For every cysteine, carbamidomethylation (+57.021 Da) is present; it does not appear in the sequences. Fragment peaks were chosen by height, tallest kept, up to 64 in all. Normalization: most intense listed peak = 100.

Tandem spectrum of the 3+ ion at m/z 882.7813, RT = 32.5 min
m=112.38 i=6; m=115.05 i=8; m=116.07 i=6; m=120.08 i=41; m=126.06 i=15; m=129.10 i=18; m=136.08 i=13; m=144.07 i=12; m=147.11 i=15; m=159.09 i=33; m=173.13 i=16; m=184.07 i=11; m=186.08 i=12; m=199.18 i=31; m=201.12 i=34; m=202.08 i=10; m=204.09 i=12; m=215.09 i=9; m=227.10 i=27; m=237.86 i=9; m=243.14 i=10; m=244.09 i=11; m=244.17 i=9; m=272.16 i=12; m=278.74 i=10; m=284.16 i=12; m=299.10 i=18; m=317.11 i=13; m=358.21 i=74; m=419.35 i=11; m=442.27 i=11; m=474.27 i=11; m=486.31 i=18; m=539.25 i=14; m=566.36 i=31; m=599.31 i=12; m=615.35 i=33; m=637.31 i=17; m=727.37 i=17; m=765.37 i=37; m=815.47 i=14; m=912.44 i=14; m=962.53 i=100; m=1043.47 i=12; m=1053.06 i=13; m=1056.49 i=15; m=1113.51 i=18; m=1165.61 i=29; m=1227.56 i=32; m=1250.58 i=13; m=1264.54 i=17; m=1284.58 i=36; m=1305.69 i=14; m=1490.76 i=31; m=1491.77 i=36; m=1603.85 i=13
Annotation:
- y1+, 147.11
- y4+, 358.21
- y5+, 486.31
- y6+, 615.35
- y8+, 815.47
- y9+, 962.53
- y13+, 1490.76
- y14+, 1603.85
- y21++, 1165.61
- b2+, 115.05
- b3+, 202.08
- b4+, 317.11
- b11+, 1043.47
- y1-H2O+, 129.10
- b3-H2O+, 184.07
- b4-H2O+, 299.10
- int(TV-CO), 173.13
- int(TV), 201.12
- int(PE), 227.10
- int(NE), 244.09
- int(TGI), 272.16
- int(PETTGI), 599.31
- immonium F, 120.08
- immonium W, 159.09
- y13+ isotope, 1491.77
Top candidate: GGSDPETTGIQIWNEVFTVEKPGGK [90%]
Modified residues: none; Molecular formula: C117H180N30O40; Mass error: +9.3 ppm; Matched intensity: 57%; Backbone bonds with an ion: 11 of 24; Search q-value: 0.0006; Species: Sus scrofa; Measured neutral mass: 2645.322 Da

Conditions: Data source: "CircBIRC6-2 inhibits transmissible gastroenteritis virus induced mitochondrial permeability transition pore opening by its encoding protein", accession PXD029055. Sample source (organism): Sus scrofa domesticus. Experimental condition: strain: IPEC-J2; material: cells; genotype: overexpression of Flag-BIRC6-236aa; treatment: TGEV infection; dose: 1 MOI; time: 12 h after infection; extract: anti-Flag immunoprecipitate. Protease used: trypsin. The peptide ions were fragmented by HCD; the mass spectrometer was Orbitrap Fusion Lumos.